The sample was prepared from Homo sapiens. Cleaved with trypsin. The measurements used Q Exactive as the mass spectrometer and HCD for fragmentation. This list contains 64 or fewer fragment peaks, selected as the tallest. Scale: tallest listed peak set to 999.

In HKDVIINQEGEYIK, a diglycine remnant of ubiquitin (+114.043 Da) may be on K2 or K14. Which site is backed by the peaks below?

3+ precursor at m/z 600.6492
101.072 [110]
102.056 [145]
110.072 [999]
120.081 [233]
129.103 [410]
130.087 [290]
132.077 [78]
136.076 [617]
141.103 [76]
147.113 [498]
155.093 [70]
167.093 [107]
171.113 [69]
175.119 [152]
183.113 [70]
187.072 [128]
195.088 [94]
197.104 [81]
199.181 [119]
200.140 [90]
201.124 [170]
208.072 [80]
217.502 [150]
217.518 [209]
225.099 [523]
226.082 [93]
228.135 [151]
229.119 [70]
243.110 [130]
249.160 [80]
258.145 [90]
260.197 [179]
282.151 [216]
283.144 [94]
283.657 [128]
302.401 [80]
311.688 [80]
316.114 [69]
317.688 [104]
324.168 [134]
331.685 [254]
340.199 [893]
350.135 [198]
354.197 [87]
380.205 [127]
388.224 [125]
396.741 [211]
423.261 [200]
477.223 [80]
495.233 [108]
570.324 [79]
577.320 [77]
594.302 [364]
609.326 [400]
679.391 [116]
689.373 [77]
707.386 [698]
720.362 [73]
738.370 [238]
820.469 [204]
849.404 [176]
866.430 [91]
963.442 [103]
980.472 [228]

What is seen for y1+ at 147.113, y5+ at 609.326 and b5+ at 707.386 fits K2 and does not fit K14. The site is K2, and the peptide is written HK(gg)DVIINQEGEYIK.

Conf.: 99%
Matched peaks: 101.072 [imm(Q)] | 102.056 [imm(E)] | 110.072 [imm(H)] | 129.103 [y1-H2O+] | 130.087 [y1-NH3+] | 136.076 [imm(Y)] | 147.113 [y1+] | 187.072 [int EG] | 200.140 [int IN-CO] | 228.135 [int IN] | 243.110 [int NQ] | 260.197 [y2+] | 316.114 [int EGE] | 350.135 [int GEY] | 354.197 [b5++] | 380.205 [b2+] | 423.261 [y3+] | 477.223 [b3-H2O+] | 495.233 [b3+] | 570.324 [int K(gg)DVI] | 594.302 [b4+] | 609.326 [y5+] | 679.391 [a5+] | 689.373 [b5-H2O+] | 707.386 [b5+] | 720.362 [y6-H2O+] | 738.370 [y6+] | 820.469 [b6+] | 849.404 [y7-NH3+] | 866.430 [y7+] | 963.442 [y8-NH3+] | 980.472 [y8+]